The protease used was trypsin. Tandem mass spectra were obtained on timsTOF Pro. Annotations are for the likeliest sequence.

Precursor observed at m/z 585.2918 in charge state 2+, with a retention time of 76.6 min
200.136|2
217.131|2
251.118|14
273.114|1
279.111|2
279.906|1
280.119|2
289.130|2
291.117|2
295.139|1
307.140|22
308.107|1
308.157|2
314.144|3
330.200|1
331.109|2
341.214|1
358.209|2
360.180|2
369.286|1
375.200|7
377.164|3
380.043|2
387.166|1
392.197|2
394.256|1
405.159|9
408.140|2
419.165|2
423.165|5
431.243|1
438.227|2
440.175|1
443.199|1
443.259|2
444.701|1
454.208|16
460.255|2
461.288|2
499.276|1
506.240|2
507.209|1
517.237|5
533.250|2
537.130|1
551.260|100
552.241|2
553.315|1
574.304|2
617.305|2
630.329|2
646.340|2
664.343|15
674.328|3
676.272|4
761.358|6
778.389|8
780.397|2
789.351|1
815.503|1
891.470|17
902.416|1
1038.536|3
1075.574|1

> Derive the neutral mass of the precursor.
1168.569 Da, i.e. (m/z − 1.00728) × 2.

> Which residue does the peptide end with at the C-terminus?
Lysine (K)

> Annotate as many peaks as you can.
551.260: y4; 307.140: y2; 891.470: y7; 454.208: y3; 664.343: y5; 251.118: a2; 405.159: int. PFC[+57.0215]; 778.389: y6; 375.200: int. FLN; 761.358: y6-NH3; 1038.536: y8; 289.130: y2-H2O; 533.250: y4-H2O; 358.209: int. IPF; 279.111: b2; 506.240: b4; 392.197: b3; 341.214: int. LNI

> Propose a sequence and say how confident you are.
MFLNIPFC[+57.0215]K
Posterior probability: 0.99

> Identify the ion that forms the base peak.
The peak at m/z 551.260 belongs to y4, i.e. the last 4 residues (PFCK), charge 1+.